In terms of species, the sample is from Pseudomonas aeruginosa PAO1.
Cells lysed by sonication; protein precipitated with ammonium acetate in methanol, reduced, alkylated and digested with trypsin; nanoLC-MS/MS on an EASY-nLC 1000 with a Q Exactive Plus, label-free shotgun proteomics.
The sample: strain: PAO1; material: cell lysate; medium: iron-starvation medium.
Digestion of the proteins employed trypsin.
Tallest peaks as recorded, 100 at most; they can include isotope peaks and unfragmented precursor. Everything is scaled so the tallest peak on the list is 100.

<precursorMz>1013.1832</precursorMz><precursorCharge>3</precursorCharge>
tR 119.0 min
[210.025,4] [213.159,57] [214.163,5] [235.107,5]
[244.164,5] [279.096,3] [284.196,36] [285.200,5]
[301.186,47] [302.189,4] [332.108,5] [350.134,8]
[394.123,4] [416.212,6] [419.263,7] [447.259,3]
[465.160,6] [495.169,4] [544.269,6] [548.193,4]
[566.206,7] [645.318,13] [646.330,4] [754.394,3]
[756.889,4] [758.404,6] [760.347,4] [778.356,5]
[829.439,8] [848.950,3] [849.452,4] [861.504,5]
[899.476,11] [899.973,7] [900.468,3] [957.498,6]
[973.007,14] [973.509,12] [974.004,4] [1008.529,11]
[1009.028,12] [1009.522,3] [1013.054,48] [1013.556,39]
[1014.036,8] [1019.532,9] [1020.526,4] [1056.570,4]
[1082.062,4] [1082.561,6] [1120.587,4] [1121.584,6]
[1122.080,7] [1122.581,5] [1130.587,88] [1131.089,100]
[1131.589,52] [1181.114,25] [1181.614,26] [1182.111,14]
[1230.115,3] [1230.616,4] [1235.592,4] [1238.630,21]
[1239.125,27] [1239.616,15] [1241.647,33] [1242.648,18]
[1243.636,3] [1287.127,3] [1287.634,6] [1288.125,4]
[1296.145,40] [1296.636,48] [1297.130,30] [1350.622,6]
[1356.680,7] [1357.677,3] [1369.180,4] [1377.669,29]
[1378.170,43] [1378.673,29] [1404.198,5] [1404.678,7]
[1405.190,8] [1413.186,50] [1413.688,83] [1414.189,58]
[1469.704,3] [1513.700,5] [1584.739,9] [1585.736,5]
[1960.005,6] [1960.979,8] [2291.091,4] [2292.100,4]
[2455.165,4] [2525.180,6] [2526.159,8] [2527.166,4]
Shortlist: {"VIAYDDTPFAFTALRN(deam)GQVQAITQDGPK": 0.95}
Elemental formula: C136H209N35O44; Bonds covered: 23 of 27; From protein: Probable binding protein component of ABC transporter (PA2204, Q9I1R3); Observed mass: 3036.528 Da; Order taken from the database: V1-I2, A13-L14, G17-Q18, P27-K28
Fragment annotation:
1131.089,y(21)^2+i
1130.587,y(21)^2
1413.688,y(26)^2+i
1414.189,y(26)^2+2i
213.159,b(2)
1131.589,y(21)^2+2i
1413.186,y(26)^2
1296.636,y(24)^2+i
301.186,y(3)
1378.170,y(25)^2+i
1296.145,y(24)^2
284.196,b(3)
1241.647,y(12)
1297.130,y(24)^2+2i
1377.669,y(25)^2
1378.673,y(25)^2+2i
1239.125,y(23)^2+i
1181.614,y(22)^2+i
1181.114,y(22)^2
1238.630,y(23)^2
1242.648,y(12)+i
1239.616,y(23)^2+2i
1182.111,y(22)^2+2i
973.007,y(18)^2
645.318,y(6)
973.509,y(18)^2+i
1009.028,y(19)^2+i
1008.529,y(19)^2
899.476,y(17)^2
829.439,y(8)
350.134,int(AYD)
1405.190,y(26)-17^2+i
1404.678,y(26)-17^2
1122.080,y(21)-18^2+i
899.973,y(17)^2+i
1356.680,y(13)
419.263,a(4)
1082.561,y(20)^2+i
957.498,y(9)
1287.634,y(24)-17^2
1121.584,y(21)-18^2
465.160,int(AYDD)
758.404,y(7)
544.269,y(5)
416.212,y(4)
1404.198,y(26)-18^2
244.164,y(2)
235.107,int(AY)
332.108,int(DDT)
214.163,b(2)+i
778.356,b(7)
1122.581,y(21)-18^2+2i
285.200,b(3)+i
1082.062,y(20)^2
394.123,int(YDD)
1369.180,b(25)^2
756.889,y(14)^2
1056.570,y(10)
1288.125,y(24)-17^2+i
974.004,y(18)^2+2i
302.189,y(3)+i
495.169,int(YDDT)
849.452,y(16)^2+i
760.347,b(7)-18
1357.677,y(13)+i
279.096,int(YD)
848.950,y(16)^2
447.259,b(4)
1287.127,y(24)-18^2
900.468,y(17)^2+2i
1009.522,y(19)^2+2i